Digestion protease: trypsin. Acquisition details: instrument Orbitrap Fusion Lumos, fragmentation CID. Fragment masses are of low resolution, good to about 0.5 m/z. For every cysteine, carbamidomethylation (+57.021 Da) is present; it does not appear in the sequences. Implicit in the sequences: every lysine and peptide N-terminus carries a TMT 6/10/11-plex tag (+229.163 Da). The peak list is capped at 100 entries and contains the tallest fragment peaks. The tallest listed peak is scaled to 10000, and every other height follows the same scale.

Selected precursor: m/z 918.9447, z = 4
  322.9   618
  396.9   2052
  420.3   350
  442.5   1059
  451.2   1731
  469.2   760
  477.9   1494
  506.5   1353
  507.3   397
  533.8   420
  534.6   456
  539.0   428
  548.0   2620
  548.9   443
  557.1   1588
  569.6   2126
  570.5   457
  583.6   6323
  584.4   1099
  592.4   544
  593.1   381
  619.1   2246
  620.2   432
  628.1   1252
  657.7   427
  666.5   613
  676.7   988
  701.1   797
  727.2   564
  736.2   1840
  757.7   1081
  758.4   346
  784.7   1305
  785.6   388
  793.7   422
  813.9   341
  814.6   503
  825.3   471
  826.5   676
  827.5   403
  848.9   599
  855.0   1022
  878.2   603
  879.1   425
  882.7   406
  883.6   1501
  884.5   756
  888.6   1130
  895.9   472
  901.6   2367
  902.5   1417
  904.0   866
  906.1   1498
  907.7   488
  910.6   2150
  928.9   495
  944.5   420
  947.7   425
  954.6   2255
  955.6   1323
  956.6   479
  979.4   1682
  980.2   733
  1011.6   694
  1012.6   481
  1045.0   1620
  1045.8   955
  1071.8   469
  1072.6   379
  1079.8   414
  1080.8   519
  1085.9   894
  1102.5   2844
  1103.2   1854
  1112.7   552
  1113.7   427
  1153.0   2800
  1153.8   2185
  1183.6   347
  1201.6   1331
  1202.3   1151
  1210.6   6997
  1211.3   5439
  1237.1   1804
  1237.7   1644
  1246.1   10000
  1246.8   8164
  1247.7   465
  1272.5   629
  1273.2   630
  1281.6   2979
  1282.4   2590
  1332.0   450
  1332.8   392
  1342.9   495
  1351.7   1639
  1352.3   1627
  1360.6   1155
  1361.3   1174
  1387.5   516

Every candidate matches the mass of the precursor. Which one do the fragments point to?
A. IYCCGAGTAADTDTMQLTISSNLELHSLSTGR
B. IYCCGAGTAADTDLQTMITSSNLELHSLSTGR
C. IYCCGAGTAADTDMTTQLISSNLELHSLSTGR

C = IYCCGAGTAADTDMTTQLISSNLELHSLSTGR. The number of matched b and y ions is 26 for A, 24 for B and 28 for C.

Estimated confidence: confident, 99%
Identified fragments: 420.3 y4; 878.2 y16++; 979.4 y18++; 1045.0 y19++; 1102.5 y20++; 1153.0 y21++; 1210.6 y22++; 1246.1 y23++; 1360.6 y26++; 666.5 b3; 826.5 b4; 883.6 b5; 954.6 b6; 1011.6 b7; 1183.6 b9; 506.5 b2 or b7++; 557.1 y10++ or b8++; 757.7 y14++ or y7; 1281.6 y24++ or b22++; 827.5 b4 13C; 884.5 b5 13C; 955.6 b6 13C; 1012.6 b7 13C